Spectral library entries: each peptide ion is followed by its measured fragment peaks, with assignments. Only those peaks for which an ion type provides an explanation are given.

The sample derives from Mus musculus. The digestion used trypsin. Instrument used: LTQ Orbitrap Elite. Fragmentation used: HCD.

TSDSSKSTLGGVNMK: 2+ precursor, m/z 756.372
129.102 100.0 <y(1)-18>; 130.086 13.2 <y(1)-17>; 147.113 46.7 <y(1)>; 161.092 23.8 <a(2)>; 189.087 30.6 <b(2)>; 198.124 9.2 <int(SK-18)>
203.067 10.2 <int(SD)>; 214.118 9.4 <int(VN)>; 216.135 24.6 <int(SK)>; 278.154 42.5 <y(2)>; 286.104 21.8 <b(3)-18>; 290.101 9.1 <int(SDS)>
304.115 22.5 <b(3)>; 373.138 12.1 <b(4)-18>; 375.172 23.2 <y(3)-17>; 391.149 12.2 <b(4)>; 392.198 56.5 <y(3)>; 460.168 16.5 <b(5)-18>
548.290 21.2 <y(5)>; 604.824 16.4 <y(12)^2>; 605.313 63.5 <y(6)>; 662.338 19.9 <y(13)^2>; 693.310 12.1 <b(7)>; 705.853 16.5 <y(14)^2>
718.396 29.4 <y(7)>; 747.376 32.4 <precursor-18^2>; 776.351 8.2 <b(8)-18>; 819.444 41.4 <y(8)>; 889.435 12.3 <b(9)-18>; 906.478 96.5 <y(9)>
1021.491 18.3 <b(11)>; 1034.573 25.5 <y(10)>; 1120.555 16.3 <b(12)>; 1121.593 19.2 <y(11)>; 1208.648 14.2 <y(12)>; 1234.603 14.2 <b(13)>
1323.666 12.8 <y(13)>
Confidence: secure

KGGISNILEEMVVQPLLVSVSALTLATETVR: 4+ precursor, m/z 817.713
175.119 10.5 <y(1)>; 183.148 12.4 <int(PL-28)>; 187.144 7.4 <int(LT-28)>; 211.144 17.0 <int(PL)>; 215.139 9.4 <int(LT)>; 228.134 22.4 <int(NI)>
259.092 9.0 <int(EE)>; 274.187 9.4 <y(2)>; 324.228 25.5 <int(PLL)>; 375.235 16.4 <y(3)>; 423.296 19.4 <int(PLLV)>; 456.761 10.1 <b(9)^2>
504.278 24.7 <y(4)>; 510.328 8.5 <int(PLLVS)>; 521.282 56.8 <b(10)^2>; 586.802 28.8 <b(11)^2>; 605.326 60.5 <y(5)>; 622.346 7.5 <y(12)-17^2>
636.338 37.7 <b(12)^2>; 670.388 19.2 <b(7)>; 676.362 100.0 <y(6)>; 685.873 9.7 <b(13)^2>; 686.374 10.7 <b(13)^2 13C>; 749.900 7.5 <b(14)^2>
783.471 17.5 <b(8)>; 789.447 51.5 <y(7)>; 876.513 10.0 <y(17)-18^2>; 885.521 15.0 <y(17)^2>; 890.495 69.2 <y(8)>; 912.515 21.4 <b(9)>
940.545 12.0 <y(18)-18^2>; 941.047 16.9 <y(18)-18^2 13C>; 1003.577 30.9 <y(9)>; 1041.556 73.5 <b(10)>; 1074.611 15.2 <y(10)>; 1161.645 36.2 <y(11)>
1172.598 56.7 <b(11)>; 1260.717 8.7 <y(12)>; 1271.667 39.0 <b(12)>; 1347.745 25.5 <y(13)>; 1370.730 17.4 <b(13)>; 1446.809 9.9 <y(14)>
1498.788 17.8 <b(14)>
Confidence: secure

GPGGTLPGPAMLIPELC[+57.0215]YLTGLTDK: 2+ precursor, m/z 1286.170
147.112 3.5 <y(1)>; 155.081 4.4 <b(2)>; 212.103 5.3 <b(3)>; 262.140 4.3 <y(2)>; 269.124 6.8 <b(4)>; 313.150 4.2 <int(PGGT)>
323.171 12.0 <int(PGPA)>; 352.162 14.1 <b(5)-18>; 363.188 11.1 <y(3)>; 370.173 5.7 <b(5)>; 413.222 5.1 <int(PAML)>; 454.212 18.1 <int(PGPAM)>
455.262 15.1 <a(6)>; 465.246 49.2 <b(6)-18>; 476.271 3.7 <y(4)>; 483.257 21.7 <b(6)>; 526.306 3.8 <int(PAMLI)>; 533.294 14.9 <y(5)>
562.298 5.6 <b(7)-18>; 567.297 36.5 <int(PGPAML)>; 619.320 8.2 <b(8)-18>; 634.342 17.4 <y(6)>; 637.332 3.5 <b(8)>; 747.425 8.6 <y(7)>
776.367 5.0 <int(PELC[+57.0215]YL)>; 787.408 3.5 <b(10)-18>; 805.417 3.9 <b(10)>; 910.488 5.7 <y(8)>; 918.451 3.9 <b(11)-18>; 936.461 5.2 <b(11)>
1031.540 5.5 <b(12)-18>; 1045.040 33.3 <y(19)^2>; 1049.545 8.8 <b(12)>; 1070.520 8.0 <y(9)>; 1101.582 7.9 <y(20)^2>; 1144.620 8.6 <b(13)-18>
1162.629 21.1 <b(13)>; 1183.605 6.5 <y(10)>; 1277.160 4.1 <precursor-18^2>; 1391.686 4.8 <y(12)-18>; 1409.699 100.0 <y(12)>; 1522.783 18.1 <y(13)>
1635.865 10.2 <y(14)>; 1766.906 5.3 <y(15)>; 1934.994 6.0 <y(17)>; 1992.012 3.4 <y(18)>
Confidence: probable